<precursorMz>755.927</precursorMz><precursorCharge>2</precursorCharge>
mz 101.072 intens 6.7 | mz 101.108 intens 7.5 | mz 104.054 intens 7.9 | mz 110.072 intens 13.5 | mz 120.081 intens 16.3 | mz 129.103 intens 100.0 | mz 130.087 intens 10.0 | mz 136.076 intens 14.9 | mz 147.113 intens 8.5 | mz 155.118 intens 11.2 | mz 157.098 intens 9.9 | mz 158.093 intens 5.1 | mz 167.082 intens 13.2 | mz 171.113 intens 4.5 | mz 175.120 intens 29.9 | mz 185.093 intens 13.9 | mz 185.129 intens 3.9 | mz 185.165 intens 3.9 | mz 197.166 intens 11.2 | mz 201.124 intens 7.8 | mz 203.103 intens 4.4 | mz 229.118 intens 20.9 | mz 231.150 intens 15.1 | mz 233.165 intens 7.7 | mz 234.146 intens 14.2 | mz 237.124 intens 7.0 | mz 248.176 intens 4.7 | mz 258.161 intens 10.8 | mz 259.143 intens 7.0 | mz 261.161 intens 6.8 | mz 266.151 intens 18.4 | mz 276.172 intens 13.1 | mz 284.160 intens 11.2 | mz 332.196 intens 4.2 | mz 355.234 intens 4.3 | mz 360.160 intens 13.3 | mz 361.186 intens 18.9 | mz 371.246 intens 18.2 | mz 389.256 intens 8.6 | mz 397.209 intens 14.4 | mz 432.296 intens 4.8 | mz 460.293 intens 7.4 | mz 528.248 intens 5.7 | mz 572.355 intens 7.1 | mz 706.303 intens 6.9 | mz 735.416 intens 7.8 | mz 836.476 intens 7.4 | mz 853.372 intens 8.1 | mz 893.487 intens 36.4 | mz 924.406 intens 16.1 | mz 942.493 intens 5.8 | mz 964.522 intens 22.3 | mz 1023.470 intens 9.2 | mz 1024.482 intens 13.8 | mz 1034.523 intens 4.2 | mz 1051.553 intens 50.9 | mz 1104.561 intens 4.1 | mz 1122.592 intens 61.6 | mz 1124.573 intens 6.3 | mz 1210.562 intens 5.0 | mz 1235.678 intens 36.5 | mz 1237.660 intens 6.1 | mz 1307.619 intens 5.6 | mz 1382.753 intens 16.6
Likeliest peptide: KFIASAGTYANLVR
Confidence: highly likely, 90%
Not ruled out: none
Formula: C69H111N19O19; Monoisotopic mass: 1509.8304 Da; Bond coverage: 11 of 13; From protein: ATP-binding cassette sub-family F member 2 (NCU08920, Q1K670); Observed mass: 1509.839 Da; Stretches of unproven order: G7-T8, A10-N11
Peak labels: 175.120 [y_1] | 572.355 [y_5] | 735.416 [y_6] | 893.487 [y_8] | 964.522 [y_9] | 1051.553 [y_10] | 1122.592 [y_11] | 1235.678 [y_12] | 1382.753 [y_13] | 276.172 [b_2] | 389.256 [b_3] | 460.293 [b_4] | 1124.573 [b_11] | 1237.660 [b_12] | 158.093 [y_1-NH3] | 1034.523 [y_10-NH3] | 258.161 [b_2-H2O] | 259.143 [b_2-NH3] | 371.246 [b_3-H2O] | 101.108 [a_1] | 248.176 [a_2] | 432.296 [a_4] | 185.129 [int IA] | 233.165 [int FI-CO] | 261.161 [int FI] | 332.196 [int FIA] | 120.081 [immonium F] | 136.076 [immonium Y]

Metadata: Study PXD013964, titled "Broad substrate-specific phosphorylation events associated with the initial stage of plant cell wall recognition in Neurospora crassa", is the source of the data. The material is from Neurospora crassa. Sample conditions: strain: FGSC 2489; genotype: wild type; medium: Vogel's salts, pre-grown on 2% sucrose; treatment: cellobiose; dose: 0.5%; time: 2 minute. The proteins were cleaved with trypsin. Acquired on Q Exactive.